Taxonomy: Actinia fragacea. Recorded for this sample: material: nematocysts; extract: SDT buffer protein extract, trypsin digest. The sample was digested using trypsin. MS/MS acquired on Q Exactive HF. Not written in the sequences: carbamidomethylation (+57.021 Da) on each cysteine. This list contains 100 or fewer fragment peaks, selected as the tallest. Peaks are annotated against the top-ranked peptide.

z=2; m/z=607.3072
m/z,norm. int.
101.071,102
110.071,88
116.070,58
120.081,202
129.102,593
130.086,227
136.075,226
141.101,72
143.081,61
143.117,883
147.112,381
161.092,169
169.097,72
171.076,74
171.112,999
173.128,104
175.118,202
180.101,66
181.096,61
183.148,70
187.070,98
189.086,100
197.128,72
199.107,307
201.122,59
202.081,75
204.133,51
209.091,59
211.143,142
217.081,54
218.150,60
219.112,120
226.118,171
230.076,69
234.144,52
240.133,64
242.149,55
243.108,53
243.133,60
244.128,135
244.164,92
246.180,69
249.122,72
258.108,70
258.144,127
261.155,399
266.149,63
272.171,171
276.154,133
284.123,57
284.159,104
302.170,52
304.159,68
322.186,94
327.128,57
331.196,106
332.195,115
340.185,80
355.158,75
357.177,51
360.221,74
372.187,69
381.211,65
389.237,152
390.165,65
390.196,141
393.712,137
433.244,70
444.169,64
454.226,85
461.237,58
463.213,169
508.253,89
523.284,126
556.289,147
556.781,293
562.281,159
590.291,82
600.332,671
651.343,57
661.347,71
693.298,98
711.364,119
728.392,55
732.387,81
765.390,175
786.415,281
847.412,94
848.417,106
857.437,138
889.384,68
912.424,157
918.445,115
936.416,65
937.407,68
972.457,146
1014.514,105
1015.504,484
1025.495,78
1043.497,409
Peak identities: imm. Q at 101.071; y1-18 at 129.102; y1-17 at 130.086; a2 at 143.117; y1 at 147.112; b2 at 171.112; y2 at 204.133; b3 at 242.149; y3-17 at 244.128; y3 at 261.155; int. PLE at 340.185; int. EQP at 355.158; b4 at 357.177; y4-18 at 372.187; y4 at 390.196; int. ADEQ at 444.169; int. PLEGG at 454.226; y6 at 600.332; y7-17 at 711.364; y7 at 728.392; y8 at 857.437; y9 at 972.457; y10-18 at 1025.495; y10 at 1043.497
What it could be:
1. AVADEQPLEGGK (very strong)
PTMs: none | Molecular formula: C51H84N14O20 | Monoisotopic mass: 1212.5986 Da | Error: +1.0 ppm | Intensity explained: 42% | Source protein: Beta,beta-carotene 9',10'-oxygenase-like (LOC116295436, A0A6P8HRU3) | Order not fixed by the main ion series: A1-V2, P7-L8